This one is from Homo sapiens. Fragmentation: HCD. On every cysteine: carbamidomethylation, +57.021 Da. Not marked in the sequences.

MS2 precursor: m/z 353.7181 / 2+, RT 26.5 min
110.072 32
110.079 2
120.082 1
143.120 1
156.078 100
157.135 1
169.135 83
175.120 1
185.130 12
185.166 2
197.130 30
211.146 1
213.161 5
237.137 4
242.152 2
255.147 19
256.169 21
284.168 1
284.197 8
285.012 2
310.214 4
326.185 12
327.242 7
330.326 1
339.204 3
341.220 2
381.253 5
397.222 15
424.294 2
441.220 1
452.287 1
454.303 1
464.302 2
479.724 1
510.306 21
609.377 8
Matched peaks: 110.072 -> imm. H, 156.078 -> y1, 157.135 -> int IA-CO, 169.135 -> a2, 185.130 -> int IA, 185.166 -> int VI-CO, 197.130 -> b2, 213.161 -> int VI, 237.137 -> y2-H2O, 242.152 -> int AAV, 255.147 -> y2, 256.169 -> int IAA, 284.197 -> int VIA, 310.214 -> b3, 326.185 -> y3, 381.253 -> b4, 397.222 -> y4, 424.294 -> a5, 452.287 -> b5, 510.306 -> y5, 609.377 -> y6
Likeliest peptide: PVIAAVH
Estimated confidence: confident, 99%
PTMs: none
Precursor mass error: +6.1 ppm
Intensity explained: 93%
Backbone bonds with an ion: 6 of 6
Taxon: Homo sapiens